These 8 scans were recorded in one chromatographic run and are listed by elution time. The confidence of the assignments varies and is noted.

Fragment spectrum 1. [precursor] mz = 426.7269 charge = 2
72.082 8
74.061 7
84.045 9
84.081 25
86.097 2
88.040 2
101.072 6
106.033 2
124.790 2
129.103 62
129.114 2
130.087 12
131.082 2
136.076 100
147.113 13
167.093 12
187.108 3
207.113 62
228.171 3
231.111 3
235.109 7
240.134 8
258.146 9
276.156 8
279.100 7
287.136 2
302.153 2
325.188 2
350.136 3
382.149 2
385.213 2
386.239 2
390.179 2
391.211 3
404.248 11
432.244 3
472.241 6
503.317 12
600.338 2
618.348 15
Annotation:
V immonium	72.082
E-H2O immonium	84.045
K-NH3 immonium	84.081
D immonium	88.040
y1-H2O	129.103
y1-NH3	130.087
Y immonium	136.076
y1	147.113
a2	207.113
int VK	228.171
b2	235.109
y2-H2O	258.146
y2	276.156
int YD	279.100
b3	350.136
y3-H2O	386.239
y6^2+	391.211
y3	404.248
int DVKE	472.241
y4	503.317
y5-H2O	600.338
y5	618.348
Hits:
#1 AYDVKEK	good, 95%
Theoretical neutral mass: 851.4389 Da
Matched intensity: 86%

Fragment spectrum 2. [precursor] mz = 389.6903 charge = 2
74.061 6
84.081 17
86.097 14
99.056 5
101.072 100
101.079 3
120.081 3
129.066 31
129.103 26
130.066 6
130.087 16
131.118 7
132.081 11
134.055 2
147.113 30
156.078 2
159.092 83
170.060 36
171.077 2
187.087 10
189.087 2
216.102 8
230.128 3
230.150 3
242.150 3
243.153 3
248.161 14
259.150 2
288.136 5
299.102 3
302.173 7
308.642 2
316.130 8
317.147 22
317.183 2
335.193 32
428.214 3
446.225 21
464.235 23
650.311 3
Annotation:
T immonium	74.061
K-NH3 immonium	84.081
a2	101.072
b2	129.066
y1-H2O	129.103
y1-NH3	130.087
y1	147.113
W immonium	159.092
int ST-H2O	171.077
int ST	189.087
y2-H2O	230.150
y2	248.161
int WE-CO	288.136
int WE	316.130
y5-NH3^2+	317.147
y3-H2O	317.183
y3	335.193
y4-H2O	446.225
y4	464.235
y5	650.311
Hits:
#1 GAWESTK	good, 90%
Theoretical neutral mass: 777.3657 Da
Matched intensity: 77%

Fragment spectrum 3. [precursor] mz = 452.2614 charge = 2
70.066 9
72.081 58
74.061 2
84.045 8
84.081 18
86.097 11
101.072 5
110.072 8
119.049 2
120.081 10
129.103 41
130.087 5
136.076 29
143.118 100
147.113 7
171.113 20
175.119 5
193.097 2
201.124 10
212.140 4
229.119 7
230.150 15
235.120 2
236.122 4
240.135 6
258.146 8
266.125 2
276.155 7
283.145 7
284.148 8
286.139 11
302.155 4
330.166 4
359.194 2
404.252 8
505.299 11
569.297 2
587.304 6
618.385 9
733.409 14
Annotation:
V immonium	72.081
T immonium	74.061
E-H2O immonium	84.045
K-NH3 immonium	84.081
L/I immonium	86.097
y1-H2O	129.103
y1-NH3	130.087
a2	143.118
y1	147.113
b2	171.113
int DL-CO	201.124
int TK-H2O	212.140
int DL	229.119
int TK	230.150
a3	258.146
y2	276.155
b3	286.139
int DLT	330.166
int TKE	359.194
y3	404.252
y4	505.299
y5	618.385
y6	733.409
Hits:
#1 AVDLTKEK	good, 95%
Theoretical neutral mass: 902.5073 Da
Matched intensity: 77%

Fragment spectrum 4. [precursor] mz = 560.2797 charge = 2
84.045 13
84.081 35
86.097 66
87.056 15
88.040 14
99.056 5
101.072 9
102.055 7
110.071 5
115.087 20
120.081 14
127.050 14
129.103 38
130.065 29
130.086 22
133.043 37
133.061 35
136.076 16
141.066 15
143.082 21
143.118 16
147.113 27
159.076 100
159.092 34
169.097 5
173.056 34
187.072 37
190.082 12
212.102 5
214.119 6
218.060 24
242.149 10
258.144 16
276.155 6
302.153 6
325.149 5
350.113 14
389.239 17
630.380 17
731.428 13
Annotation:
E-H2O immonium	84.045
K-NH3 immonium	84.081
L/I immonium	86.097
a1	88.040
E immonium	102.055
y1-H2O	129.103
y1-NH3	130.086
y1	147.113
a2	159.076
b2	187.072
int AGL	242.149
y2-H2O	258.144
y2	276.155
y3	389.239
y6	630.380
y7	731.428
Hits:
#1 DASDTAGLLEK	good, 90%
Theoretical neutral mass: 1118.5455 Da
Matched intensity: 52%

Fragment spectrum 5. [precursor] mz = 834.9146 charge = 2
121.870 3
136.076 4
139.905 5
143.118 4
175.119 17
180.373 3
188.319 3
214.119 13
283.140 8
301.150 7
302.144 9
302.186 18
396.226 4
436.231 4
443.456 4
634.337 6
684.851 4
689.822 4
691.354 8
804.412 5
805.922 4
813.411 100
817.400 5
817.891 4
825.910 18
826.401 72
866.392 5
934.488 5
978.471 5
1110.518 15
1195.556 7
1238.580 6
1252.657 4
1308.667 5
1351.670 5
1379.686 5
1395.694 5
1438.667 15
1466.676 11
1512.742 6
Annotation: none made
Hits: unidentified

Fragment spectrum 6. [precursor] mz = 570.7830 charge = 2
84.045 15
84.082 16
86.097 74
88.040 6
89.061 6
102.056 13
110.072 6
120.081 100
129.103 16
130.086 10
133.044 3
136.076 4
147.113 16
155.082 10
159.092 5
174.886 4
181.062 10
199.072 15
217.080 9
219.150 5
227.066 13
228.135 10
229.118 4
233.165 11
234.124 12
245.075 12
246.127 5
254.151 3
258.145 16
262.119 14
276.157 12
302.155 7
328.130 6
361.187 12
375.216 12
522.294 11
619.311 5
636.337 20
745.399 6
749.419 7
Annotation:
E-H2O immonium	84.045
K-NH3 immonium	84.082
L/I immonium	86.097
D immonium	88.040
a1	102.056
F immonium	120.081
y1-H2O	129.103
y1-NH3	130.086
y1	147.113
a2	217.080
b2-H2O	227.066
int IN	228.135
int VE	229.118
int NF-CO	234.124
b2	245.075
y2-H2O	258.145
int NF	262.119
y2	276.157
int NFV	361.187
y6^2+	375.216
y4	522.294
y5-NH3	619.311
y5	636.337
y6	749.419
Hits:
#1 EDFINFVEK	good, 95%
Theoretical neutral mass: 1139.5499 Da
Matched intensity: 81%

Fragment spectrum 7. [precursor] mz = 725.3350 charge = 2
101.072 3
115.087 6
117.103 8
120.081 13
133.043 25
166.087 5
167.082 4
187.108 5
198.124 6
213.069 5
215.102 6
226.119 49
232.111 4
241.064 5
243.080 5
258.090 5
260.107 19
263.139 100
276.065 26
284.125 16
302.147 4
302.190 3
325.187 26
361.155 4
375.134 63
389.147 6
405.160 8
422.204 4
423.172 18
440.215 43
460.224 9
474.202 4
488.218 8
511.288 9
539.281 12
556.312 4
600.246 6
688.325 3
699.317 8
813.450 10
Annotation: none made
Hits: unidentified

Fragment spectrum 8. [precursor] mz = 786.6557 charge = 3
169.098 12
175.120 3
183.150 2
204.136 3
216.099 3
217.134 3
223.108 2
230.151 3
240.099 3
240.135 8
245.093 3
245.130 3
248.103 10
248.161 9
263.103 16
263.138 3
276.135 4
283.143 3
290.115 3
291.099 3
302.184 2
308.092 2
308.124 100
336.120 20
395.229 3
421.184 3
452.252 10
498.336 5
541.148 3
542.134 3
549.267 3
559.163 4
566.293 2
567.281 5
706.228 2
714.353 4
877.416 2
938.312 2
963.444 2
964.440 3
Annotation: none made
Hits: unassigned

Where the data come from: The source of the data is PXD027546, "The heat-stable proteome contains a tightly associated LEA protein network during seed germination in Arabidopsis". The sample was taken from Arabidopsis thaliana. Experimental condition: strain: Col-0; genotype: wild type; extract: heat-stable protein fraction. Cleavage enzyme: trypsin. Spectra were acquired by HCD fragmentation; the instrument was Q Exactive HF.